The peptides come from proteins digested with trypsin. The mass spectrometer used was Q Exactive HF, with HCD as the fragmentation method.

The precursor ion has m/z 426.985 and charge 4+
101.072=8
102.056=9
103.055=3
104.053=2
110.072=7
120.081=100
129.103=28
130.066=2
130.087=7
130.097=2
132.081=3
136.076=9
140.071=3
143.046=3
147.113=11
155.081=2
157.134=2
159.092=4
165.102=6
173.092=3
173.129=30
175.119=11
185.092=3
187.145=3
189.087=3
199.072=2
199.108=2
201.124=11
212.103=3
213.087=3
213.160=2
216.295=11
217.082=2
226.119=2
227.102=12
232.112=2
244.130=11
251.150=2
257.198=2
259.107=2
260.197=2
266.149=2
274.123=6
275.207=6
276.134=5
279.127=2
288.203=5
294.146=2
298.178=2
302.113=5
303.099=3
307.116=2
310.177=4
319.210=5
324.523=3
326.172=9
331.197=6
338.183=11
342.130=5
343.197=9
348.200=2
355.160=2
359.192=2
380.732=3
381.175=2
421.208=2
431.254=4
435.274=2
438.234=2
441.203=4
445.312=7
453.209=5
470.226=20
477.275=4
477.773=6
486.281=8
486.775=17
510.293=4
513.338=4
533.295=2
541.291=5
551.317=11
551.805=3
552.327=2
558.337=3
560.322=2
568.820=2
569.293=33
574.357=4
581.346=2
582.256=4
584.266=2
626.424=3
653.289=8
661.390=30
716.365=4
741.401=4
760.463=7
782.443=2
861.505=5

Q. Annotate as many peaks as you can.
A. 147.113 y1, 275.207 y2, 445.312 y4, 574.357 y5, 661.390 y6, 331.197 y6++, 760.463 y7, 380.732 y7++, 861.505 y8, 431.254 y8++, 568.820 y10++, 244.130 b2, 470.226 b4, 569.293 b5, 716.365 b6, 129.103 y1-H2O, 130.087 y1-NH3, 257.198 y2-H2O, 486.281 y9-H2O++, 486.775 y9-NH3++, 226.119 b2-H2O, 227.102 b2-NH3, 173.129 int(TV-CO), 185.092 int(DP-CO), 189.087 int(SE-CO), 199.072 int(SE-H2O), 201.124 int(TV), 213.087 int(DP), 217.082 int(SE), 276.134 int(FQ), 326.172 int(PEV), 342.130 int(DPE), 101.072 immonium Q, 102.056 immonium E, 120.081 immonium F

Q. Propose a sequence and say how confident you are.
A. KDPEVFQTVSEGLKK (prob. 99%)

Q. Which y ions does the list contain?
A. y1, y2, y4, y5, y6, y7, y8 and y10.

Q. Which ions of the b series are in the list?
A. b2, b4, b5 and b6.

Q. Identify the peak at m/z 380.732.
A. What appears at m/z 380.732 is y7++, namely the last 7 residues (VSEGLKK), charge 2+.

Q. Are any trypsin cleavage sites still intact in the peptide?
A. 2 altogether: after K1 and K14.